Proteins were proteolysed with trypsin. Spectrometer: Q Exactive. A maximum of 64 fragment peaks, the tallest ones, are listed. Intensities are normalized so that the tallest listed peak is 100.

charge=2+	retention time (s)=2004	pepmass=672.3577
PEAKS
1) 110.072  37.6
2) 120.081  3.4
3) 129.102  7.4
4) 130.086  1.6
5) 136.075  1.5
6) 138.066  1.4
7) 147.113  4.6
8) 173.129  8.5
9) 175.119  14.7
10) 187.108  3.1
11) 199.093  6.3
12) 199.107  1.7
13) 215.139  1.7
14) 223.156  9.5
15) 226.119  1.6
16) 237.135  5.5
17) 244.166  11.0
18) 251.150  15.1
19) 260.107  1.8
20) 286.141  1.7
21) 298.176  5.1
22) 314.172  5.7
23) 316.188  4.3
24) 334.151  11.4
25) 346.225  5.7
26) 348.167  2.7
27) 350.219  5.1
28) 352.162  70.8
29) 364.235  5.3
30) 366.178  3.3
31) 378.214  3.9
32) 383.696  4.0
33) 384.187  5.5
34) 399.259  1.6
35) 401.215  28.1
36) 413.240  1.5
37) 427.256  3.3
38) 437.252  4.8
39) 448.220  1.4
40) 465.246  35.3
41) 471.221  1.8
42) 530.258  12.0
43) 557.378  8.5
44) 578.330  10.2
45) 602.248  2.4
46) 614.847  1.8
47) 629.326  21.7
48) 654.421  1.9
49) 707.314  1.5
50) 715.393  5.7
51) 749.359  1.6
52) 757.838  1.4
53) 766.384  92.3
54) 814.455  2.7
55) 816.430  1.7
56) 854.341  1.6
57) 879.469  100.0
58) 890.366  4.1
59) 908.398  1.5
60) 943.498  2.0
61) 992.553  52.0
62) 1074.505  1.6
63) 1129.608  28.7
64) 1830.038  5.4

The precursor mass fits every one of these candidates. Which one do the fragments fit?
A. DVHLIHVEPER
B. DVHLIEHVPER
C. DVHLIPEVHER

Choice A (DVHLIHVEPER). The counts of b and y ions that match are 16 for A, 12 for B and 10 for C.

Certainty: very strong, 99%
Peak labels: Imm-H 110.072 | y1 175.119 | a2 187.108 | int HL-28 223.156 | int VH 237.135 | int HL 251.150 | b3-18 334.151 | int HVE-18 348.167 | int VHL 350.219 | b3 352.162 | int HLI 364.235 | int HVE 366.178 | y6^2 383.696 | y3-17 384.187 | y3 401.215 | a4 437.252 | b4 465.246 | y4 530.258 | b5 578.330 | y10^2 614.847 | y5 629.326 | b6 715.393 | y6-17 749.359 | y6 766.384 | b7 814.455 | y7 879.469 | b8 943.498 | y8 992.553 | y9 1129.608